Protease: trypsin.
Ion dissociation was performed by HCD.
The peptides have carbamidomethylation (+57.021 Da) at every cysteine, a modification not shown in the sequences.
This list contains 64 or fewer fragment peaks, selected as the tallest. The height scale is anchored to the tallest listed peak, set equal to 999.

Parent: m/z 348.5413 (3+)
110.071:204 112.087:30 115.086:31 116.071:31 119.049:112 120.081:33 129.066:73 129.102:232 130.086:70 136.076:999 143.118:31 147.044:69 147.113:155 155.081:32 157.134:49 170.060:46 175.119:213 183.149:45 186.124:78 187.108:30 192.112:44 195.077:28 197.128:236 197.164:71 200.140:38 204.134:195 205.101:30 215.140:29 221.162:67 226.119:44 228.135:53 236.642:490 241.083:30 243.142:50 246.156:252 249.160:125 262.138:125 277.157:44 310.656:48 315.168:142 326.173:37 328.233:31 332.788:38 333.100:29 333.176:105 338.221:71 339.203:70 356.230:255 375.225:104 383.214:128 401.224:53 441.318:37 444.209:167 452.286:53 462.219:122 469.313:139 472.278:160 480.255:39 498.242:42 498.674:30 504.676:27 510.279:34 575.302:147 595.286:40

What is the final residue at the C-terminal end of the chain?
Residue: lysine (K).

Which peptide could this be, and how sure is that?
KNIILEEGK
Confidence: confident

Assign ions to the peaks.
b3 356.23
y1-18 129.10
y2 204.13
y4-18 444.21
y1 147.11
y5 575.30
y3-18 315.17
b4 469.31
y4 462.22
y3 333.18
y2-18 186.12
b3-18 338.22
y1-17 130.09
b3-17 339.20
b4-17 452.29
b2 243.14
b2-17 226.12
a4 441.32
a3 328.23
y2-17 187.11

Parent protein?
Cofilin-1 (CFL1, P23528, Homo sapiens), residues 45 to 53; number of other genes with the same peptide: 1.

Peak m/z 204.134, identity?
The ion observed at m/z 204.134 is y2. It represents the last 2 residues (GK), charge 1+.